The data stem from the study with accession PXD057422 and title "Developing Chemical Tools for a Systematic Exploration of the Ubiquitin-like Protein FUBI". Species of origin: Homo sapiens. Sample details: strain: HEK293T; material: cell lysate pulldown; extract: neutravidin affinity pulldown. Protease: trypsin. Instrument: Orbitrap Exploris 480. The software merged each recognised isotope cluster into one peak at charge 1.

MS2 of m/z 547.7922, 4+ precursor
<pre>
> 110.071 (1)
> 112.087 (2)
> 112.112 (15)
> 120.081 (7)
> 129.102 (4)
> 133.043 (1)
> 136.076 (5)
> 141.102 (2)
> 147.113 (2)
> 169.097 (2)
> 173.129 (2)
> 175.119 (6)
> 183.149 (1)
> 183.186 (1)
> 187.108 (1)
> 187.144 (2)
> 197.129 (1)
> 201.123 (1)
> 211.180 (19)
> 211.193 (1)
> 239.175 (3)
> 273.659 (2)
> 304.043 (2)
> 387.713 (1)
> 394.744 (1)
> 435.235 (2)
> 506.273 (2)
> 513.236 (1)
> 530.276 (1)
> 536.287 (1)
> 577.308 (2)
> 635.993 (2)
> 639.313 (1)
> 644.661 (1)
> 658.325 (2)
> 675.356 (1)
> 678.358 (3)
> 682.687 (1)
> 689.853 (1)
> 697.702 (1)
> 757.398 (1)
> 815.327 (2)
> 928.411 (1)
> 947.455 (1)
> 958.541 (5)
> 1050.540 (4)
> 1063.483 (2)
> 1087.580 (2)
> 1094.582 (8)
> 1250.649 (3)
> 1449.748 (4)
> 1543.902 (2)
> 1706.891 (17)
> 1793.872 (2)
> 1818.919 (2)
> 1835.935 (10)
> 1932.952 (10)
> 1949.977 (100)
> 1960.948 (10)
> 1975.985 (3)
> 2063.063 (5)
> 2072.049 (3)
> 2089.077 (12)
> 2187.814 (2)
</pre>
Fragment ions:
175.119: y1+
273.659: y4++
675.356: y5+
387.713: y6++
958.541: y8+
1087.580: y9+
1250.649: y10+
689.853: y11++
1449.748: y12+
1706.891: y14+
1835.935: y15+
1949.977: y16+
2063.063: y17+
239.175: b2+
757.398: b13++
658.325: y5-NH3+
1818.919: y15-NH3+
1932.952: y16-NH3+
211.180: a2+
1094.582: parent++
112.087: Imm-R-NH3
136.076: Imm-Y
Peptide matches: {"(+26)-VLNETRAQYEALVETNRR": 0.85}
PTMs: an acetaldehyde adduct on the N-terminus | Calculated mass: 2187.1396 Da | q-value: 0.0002 | Observed mass: 2187.140 Da